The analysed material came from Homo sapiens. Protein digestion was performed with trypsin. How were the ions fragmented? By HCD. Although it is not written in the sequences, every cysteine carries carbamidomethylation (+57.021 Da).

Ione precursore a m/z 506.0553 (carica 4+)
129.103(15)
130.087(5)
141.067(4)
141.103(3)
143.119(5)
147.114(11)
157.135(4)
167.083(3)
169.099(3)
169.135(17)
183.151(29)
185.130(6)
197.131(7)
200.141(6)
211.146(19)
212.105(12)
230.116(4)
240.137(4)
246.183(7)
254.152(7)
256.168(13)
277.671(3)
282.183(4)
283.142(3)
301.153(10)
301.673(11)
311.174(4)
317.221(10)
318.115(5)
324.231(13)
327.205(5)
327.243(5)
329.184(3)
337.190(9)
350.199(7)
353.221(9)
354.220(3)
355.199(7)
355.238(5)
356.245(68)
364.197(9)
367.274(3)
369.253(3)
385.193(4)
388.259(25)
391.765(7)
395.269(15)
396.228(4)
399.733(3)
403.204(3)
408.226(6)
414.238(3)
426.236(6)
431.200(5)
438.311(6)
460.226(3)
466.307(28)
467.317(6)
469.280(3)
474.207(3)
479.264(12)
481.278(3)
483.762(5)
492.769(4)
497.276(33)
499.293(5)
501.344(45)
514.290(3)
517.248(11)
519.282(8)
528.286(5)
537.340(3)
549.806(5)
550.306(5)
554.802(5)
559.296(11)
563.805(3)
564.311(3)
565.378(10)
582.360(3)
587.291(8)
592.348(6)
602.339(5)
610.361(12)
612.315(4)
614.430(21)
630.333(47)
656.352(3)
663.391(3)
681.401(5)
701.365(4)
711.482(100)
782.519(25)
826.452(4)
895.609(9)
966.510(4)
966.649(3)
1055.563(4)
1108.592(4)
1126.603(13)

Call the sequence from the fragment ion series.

With a charge of 4+, the precursor at m/z 506.0553 amounts to 2020.192 Da as a neutral molecule.

The y-ion series, read from the C-terminus, with a start of 19.018 (water plus a proton):
y1 147.114: +128.096 = K
y2 246.183: +99.069 = V
y3 317.221: +71.038 = A
y4 388.259: +71.038 = A
y5 501.344: +113.085 = L/I
y6 614.430: +113.086 = L/I
y7 711.482: +97.052 = P
y8 782.519: +71.037 = A
y9 895.609: +113.090 = L/I
y10 966.649: +71.040 = A
Last y ion to MH+: 1054.55 = a stretch of undetermined residues

b ions, from the N-terminus, starting at a proton (1.007):
b2 200.141: +199.134 = tentatively A + K, order unknown
b3 329.184: +129.043 = E
b4 460.226: +131.042 = M
b5 517.248: +57.022 = G
b6 630.333: +113.085 = L/I
b8 826.452: +196.119 = tentatively P + V, order unknown
b? 1055.563: +229.111 = tentatively Q + T, order unknown
b? 1126.603: +71.040 = A

Combined: [199.134]EMGL[196.119][229.111]ALAPLLAAVK. These steps give only the mass of each gap. Any L could be I.

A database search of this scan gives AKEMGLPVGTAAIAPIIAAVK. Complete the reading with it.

199.134 Da is AK, whose residues add up to 199.132.
196.119 Da is PV, whose residues add up to 196.121.
229.111 Da is GTA, whose residues add up to 229.106.
Its calculated mass is 2020.175 Da, and the precursor gives 2020.192.

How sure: 99%
Fragment annotation:
  129.103 y1-H2O
  130.087 y1-NH3
  141.103 internal-AP-CO
  147.114 y1
  157.135 internal-AI-CO
  169.099 internal-AP
  169.135 internal-PV-CO
  183.151 internal-LP-CO
  185.130 internal-AI
  197.131 internal-PV
  200.141 b2
  211.146 internal-LP
  212.105 internal-GTA-H2O
  230.116 internal-GTA
  246.183 y2
  254.152 internal-PVG
  256.168 internal-AAI
  282.183 internal-IAP
  301.153 internal-GTAA
  311.174 b3-H2O
  317.221 y3
  318.115 internal-EMG
  324.231 internal-PII
  327.205 internal-AAIA
  329.184 b3
  353.221 internal-AIAP
  355.199 internal-PVGT
  355.238 internal-IAAV
  356.245 y7++
  364.197 b7++
  369.253 internal-IIAA
  388.259 y4
  391.765 y8++
  395.269 internal-IAPI
  426.236 internal-PVGTA
  431.200 internal-EMGL
  460.226 b4
  466.307 internal-PIIAA
  483.762 b10-H2O++
  492.769 b10++
  497.276 internal-PVGTAA
  501.344 y5
  517.248 b5
  519.282 b11-H2O++
  528.286 b11++
  554.802 b12-H2O++
  563.805 b12++
  564.311 b12++ M+1
  565.378 internal-PIIAAV
  602.339 a6
  614.430 y6
  630.333 b6
  711.482 y7
  782.519 y8
  826.452 b8
  895.609 y9
  966.510 b10-H2O
  966.649 y10
  1055.563 b11
  1108.592 b12-H2O
  1126.603 b12